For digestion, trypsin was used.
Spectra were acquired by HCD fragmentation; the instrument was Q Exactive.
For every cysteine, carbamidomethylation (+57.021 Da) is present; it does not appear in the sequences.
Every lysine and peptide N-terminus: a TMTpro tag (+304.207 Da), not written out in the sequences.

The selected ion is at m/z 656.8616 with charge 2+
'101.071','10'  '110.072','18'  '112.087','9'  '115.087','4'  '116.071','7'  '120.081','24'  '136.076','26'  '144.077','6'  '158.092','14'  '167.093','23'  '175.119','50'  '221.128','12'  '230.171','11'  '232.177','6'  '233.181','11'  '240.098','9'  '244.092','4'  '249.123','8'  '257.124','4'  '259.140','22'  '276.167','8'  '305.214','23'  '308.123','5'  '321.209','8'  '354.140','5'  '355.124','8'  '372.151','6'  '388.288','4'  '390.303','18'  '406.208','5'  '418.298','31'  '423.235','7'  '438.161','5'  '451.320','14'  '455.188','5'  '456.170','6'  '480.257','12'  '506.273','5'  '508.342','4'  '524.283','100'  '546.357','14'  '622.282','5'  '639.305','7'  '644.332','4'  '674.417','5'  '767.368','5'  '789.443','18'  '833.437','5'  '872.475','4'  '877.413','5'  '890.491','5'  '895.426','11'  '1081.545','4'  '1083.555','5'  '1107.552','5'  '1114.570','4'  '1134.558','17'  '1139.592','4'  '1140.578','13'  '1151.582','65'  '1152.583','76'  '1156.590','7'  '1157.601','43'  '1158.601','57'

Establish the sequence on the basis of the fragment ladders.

With m/z 656.8616 and charge 2+, the precursor has a neutral mass of 1311.709 Da.

y ladder as read from the C-terminus, with water plus a proton (19.018) as the base:
y1 175.119: +156.101 = R
y2 276.167: +101.048 = T
y3 423.235: +147.068 = F
y4 524.283: +101.048 = T
y5 639.305: +115.022 = perhaps D
y6 767.368: +128.063 = Q
y7 895.426: +128.058 = Q
From the final y ion to the full peptide (MH+): 417.29 = L/I with the terminal +304.21

b ladder (N-terminus first), start = proton (1.007):
b1 418.298: +417.291 = L/I with the terminal +304.21
b2 546.357: +128.059 = Q
b3 674.417: +128.060 = Q
b4 789.443: +115.026 = perhaps D
b5 890.491: +101.048 = T
Delta mass, final b ion to full peptide (MH+ minus water): 404.21 = a gap (residues unknown)

From these steps alone: LQQ[gap 115.026]TFTR. Leu and Ile weigh the same, so both are written L.

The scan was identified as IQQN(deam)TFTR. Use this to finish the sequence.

Gap 115.026 -> N(deam) (115.027)
Peptide mass: 1311.711 Da (calculated).

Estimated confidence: 0.99
Peak annotations: y4 (524.28); y1 (175.12); b1 (418.30); immonium F (120.08); cleaved tag (305.21); y2-NH3 (259.14); a1 (390.30); b4 (789.44); y1-NH3 (158.09); b2 (546.36); y7 (895.43); immonium Q (101.07); immonium R-NH3 (112.09); y2 (276.17); y3 (423.24); y5 (639.31); internal QQN(deam) (372.15); y4-H2O (506.27); y3-NH3 (406.21); b3 (674.42); y6 (767.37); b5 (890.49); y5-NH3 (622.28); y7-H2O (877.41); b5-H2O (872.48)